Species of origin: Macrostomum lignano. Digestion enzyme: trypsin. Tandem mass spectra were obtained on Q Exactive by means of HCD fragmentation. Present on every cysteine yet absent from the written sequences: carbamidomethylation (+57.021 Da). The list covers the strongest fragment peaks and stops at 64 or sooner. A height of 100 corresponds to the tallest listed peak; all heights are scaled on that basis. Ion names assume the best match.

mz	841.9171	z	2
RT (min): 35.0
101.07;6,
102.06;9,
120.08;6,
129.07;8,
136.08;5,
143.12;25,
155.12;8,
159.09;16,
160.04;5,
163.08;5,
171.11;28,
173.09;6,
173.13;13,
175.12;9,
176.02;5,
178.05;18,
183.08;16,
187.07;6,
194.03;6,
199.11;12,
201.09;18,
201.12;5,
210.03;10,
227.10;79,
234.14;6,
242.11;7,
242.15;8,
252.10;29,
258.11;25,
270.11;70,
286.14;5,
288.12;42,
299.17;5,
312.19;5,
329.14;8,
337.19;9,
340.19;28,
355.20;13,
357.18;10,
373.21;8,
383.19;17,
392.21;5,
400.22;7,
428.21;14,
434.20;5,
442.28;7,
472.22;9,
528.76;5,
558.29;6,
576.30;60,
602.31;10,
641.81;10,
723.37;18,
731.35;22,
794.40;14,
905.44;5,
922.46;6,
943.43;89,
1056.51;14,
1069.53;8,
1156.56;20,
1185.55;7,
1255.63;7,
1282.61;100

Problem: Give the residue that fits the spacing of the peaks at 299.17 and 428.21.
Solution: Gap of 129.04 observed, consistent with residue mass 129.04 for glutamate (E).

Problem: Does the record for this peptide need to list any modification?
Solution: No modifications to list.

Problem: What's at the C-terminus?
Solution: Residue: lysine (K).

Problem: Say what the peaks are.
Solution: 234.14 -> y2 +SK, 392.21 -> y4 +SA, 576.30 -> y6 +PS, 723.37 -> y7 +F, 794.40 -> y8 +A, 922.46 -> y9 +Q, 1069.53 -> y10 +F, 1156.56 -> y11 +S, 1255.63 -> y12 +V, 171.11 -> b2 +AV, 242.15 -> b3 +A, 299.17 -> b4 +G, 428.21 -> b5 +E, 558.29 -> y6-18, 905.44 -> y9-17, 143.12 -> a2, 400.22 -> a5, 258.11 -> internal AGE, 286.14 -> internal GEV, 357.18 -> internal VAGE, 434.20 -> internal SFQA, 101.07 -> imm. Q, 102.06 -> imm. E, 120.08 -> imm. F

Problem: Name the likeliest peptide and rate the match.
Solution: AVAGEVSFQAFPSSASK
Posterior probability: 0.90
Other possibilities: n/a